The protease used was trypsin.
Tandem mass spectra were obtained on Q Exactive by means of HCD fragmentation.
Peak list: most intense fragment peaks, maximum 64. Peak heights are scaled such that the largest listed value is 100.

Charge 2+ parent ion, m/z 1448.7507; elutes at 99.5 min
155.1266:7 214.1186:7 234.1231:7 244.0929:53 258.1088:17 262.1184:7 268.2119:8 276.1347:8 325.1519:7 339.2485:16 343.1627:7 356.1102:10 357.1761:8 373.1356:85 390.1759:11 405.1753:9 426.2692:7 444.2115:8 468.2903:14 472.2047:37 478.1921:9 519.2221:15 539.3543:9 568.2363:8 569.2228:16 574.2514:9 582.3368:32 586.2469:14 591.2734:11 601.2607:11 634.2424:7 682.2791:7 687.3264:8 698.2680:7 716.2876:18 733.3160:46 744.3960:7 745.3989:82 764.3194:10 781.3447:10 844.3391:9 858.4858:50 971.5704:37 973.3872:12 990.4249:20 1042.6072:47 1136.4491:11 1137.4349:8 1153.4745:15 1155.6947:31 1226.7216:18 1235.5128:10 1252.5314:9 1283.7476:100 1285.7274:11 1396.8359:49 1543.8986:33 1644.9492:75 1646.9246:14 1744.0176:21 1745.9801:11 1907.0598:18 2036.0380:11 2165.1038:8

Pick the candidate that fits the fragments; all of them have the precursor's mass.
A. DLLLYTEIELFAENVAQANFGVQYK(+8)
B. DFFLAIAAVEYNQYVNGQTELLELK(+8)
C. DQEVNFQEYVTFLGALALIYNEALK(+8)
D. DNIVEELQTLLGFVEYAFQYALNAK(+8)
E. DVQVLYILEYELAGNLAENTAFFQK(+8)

The answer is C. How many b and y ions match? 1 for A, 2 for B, 25 for C, 2 for D and 2 for E.

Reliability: confident
Labelled peaks: y1 = 155.1266 | internal-VN = 214.1186 | internal-NF-CO = 234.1231 | b2 = 244.0929 | internal-QE = 258.1088 | internal-NF = 262.1184 | y2 = 268.2119 | internal-FQ = 276.1347 | internal-EVN-H2O = 325.1519 | y3 = 339.2485 | internal-EVN = 343.1627 | b3-NH3 = 356.1102 | internal-QEV = 357.1761 | b3 = 373.1356 | internal-NFQ = 390.1759 | internal-FQE = 405.1753 | a4 = 444.2115 | y4 = 468.2903 | b4 = 472.2047 | internal-YNEA = 478.1921 | internal-NFQE = 519.2221 | b5-H2O = 568.2363 | b5-NH3 = 569.2228 | y5 = 582.3368 | b5 = 586.2469 | b6-NH3 = 716.2876 | b6 = 733.3160 | y6 = 745.3989 | b7-NH3 = 844.3391 | y7 = 858.4858 | y8 = 971.5704 | b8-NH3 = 973.3872 | b8 = 990.4249 | y9 = 1042.6072 | b9-NH3 = 1136.4491 | b9 = 1153.4745 | y10 = 1155.6947 | y11 = 1226.7216 | b10-NH3 = 1235.5128 | b10 = 1252.5314 | y12 = 1283.7476 | y13 = 1396.8359 | y14 = 1543.8986 | y15 = 1644.9492 | y16 = 1744.0176 | y17 = 1907.0598